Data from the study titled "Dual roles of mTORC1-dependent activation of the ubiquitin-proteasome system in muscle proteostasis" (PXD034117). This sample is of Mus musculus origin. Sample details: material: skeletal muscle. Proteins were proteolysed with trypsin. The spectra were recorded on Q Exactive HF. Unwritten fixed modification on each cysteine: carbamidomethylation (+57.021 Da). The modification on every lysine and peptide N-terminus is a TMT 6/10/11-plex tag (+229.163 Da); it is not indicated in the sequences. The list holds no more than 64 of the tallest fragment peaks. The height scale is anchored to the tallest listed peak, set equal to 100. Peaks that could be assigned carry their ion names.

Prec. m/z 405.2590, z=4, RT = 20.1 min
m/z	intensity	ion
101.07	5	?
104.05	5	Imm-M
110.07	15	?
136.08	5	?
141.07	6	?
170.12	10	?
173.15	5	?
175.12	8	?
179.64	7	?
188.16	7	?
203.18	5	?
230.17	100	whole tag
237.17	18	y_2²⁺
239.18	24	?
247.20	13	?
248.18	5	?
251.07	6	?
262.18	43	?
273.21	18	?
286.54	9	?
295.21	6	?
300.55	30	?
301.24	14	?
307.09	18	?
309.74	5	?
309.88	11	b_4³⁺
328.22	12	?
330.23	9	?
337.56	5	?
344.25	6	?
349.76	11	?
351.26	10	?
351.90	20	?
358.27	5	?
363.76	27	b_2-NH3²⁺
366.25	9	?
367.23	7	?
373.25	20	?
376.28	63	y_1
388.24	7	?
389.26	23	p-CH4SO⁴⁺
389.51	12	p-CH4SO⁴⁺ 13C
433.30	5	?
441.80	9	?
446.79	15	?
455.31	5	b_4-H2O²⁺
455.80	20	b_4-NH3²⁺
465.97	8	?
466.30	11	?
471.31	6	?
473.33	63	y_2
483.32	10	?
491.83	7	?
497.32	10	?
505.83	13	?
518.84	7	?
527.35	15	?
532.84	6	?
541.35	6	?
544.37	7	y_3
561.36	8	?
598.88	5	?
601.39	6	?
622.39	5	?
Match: RKPSM(ox)APK - 0.98
Modifications: oxidation on M5
Molecular formula: C63[13C]12H131N16[15N]3O17S
Explained intensity: 40%
Cleavages seen: 4 of 7
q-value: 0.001
Protein match: NADH dehydrogenase [ubiquinone] 1 alpha subcomplex assembly factor 4 (Ndufaf4, Q9D1H6)
Location: 25-32
Species: Mus musculus
Precursor neutral mass: 1617.007 Da
Order not fixed by the main ion series: R1-S4